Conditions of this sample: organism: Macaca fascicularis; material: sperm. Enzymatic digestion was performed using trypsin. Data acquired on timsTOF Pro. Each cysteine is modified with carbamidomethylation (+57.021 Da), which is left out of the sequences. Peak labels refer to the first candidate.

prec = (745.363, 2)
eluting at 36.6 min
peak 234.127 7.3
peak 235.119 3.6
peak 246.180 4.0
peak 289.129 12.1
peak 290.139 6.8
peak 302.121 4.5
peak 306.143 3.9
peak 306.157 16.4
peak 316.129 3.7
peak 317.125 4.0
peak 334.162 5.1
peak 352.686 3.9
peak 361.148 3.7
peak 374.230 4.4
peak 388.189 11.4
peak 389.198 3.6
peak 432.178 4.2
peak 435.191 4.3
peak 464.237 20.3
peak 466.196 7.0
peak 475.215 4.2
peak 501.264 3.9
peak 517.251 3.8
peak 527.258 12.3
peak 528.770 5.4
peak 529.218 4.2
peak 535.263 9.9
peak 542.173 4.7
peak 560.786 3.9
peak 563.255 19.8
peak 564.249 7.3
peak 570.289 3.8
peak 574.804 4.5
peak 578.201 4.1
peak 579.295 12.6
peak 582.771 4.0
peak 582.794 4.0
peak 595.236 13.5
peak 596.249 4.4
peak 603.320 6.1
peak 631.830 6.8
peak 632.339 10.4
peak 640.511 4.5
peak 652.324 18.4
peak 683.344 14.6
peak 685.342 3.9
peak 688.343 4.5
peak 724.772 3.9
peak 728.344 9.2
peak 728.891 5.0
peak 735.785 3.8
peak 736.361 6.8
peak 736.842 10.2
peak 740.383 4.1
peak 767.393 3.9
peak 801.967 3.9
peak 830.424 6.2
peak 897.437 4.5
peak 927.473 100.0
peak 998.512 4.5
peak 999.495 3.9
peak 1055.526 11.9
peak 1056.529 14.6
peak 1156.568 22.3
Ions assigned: 527.258 (y4), 683.344 (y6 +GV), 830.424 (y7 +F), 927.473 (y8 +P), 464.237 (y8 2+), 998.512 (y9 +A), 1055.526 (y10 +G), 1156.568 (y11 +T), 652.324 (y12 2+ +F), 435.191 (b3 +WFT), 563.255 (b5 +GA), 570.289 (y11-NH3 2+), 306.157 (a2), 535.263 (a5), 736.361 (precursor-H2O 2+), 736.842 (precursor-NH3 2+), 306.143 (FTG internal), 1056.529 (y10 iso1)
Rank 1: WFTGAPFGVQSHR (almost certain, 99%)
PTMs: none; Chemical formula: C70H96N20O17; Monoisotopic mass: 1488.7262 Da; Explained intensity: 54%